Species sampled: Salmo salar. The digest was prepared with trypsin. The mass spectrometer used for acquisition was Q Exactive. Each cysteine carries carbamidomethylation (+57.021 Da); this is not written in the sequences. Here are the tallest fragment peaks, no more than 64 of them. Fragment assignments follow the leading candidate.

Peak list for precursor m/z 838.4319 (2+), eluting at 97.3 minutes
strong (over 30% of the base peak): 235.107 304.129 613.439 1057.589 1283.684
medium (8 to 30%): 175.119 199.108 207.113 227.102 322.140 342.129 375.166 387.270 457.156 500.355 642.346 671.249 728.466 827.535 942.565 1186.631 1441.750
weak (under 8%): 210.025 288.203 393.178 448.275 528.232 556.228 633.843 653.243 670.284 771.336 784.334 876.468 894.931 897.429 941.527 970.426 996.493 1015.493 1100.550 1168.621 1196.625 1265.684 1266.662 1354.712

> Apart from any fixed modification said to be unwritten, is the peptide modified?
No, none to report.

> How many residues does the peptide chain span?
The peptide has 15 residues.

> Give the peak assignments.
175.119 (y1), 288.203 (y2), 387.270 (y3), 500.355 (y4), 613.439 (y5), 728.466 (y6), 827.535 (y7), 942.565 (y8), 1057.589 (y9), 1186.631 (y10), 1283.684 (y11), 642.346 (y11^2), 1354.712 (y12), 1441.750 (y13), 235.107 (b2), 322.140 (b3), 393.178 (b4), 1168.621 (y10-18), 1265.684 (y11-18), 1266.662 (y11-17), 304.129 (b3-18), 375.166 (b4-18), 207.113 (a2), 199.108 (PE-28 internal), 227.102 (PE internal), 342.129 (PED internal), 457.156 (PEDD internal), 556.228 (PEDDV internal), 671.249 (PEDDVD internal)

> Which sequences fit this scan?
  YASAPEDDVDILVIR (99%)

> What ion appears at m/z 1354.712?
mz=1354.712; ion=y12; description=the last 12 residues (APEDDVDILVIR), charge 1+

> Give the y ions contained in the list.
y1, y2, y3, y4, y5, y6, y7, y8, y9, y10, y11, y12 and y13.

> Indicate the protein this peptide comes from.
Apolipoprotein B-100 (LOC123723740, A0A1S3M8S7), residues 3479 to 3493 (shared; other genes: 2).

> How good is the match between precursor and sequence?
Error +1.7 ppm vs. calculated m/z 838.4305.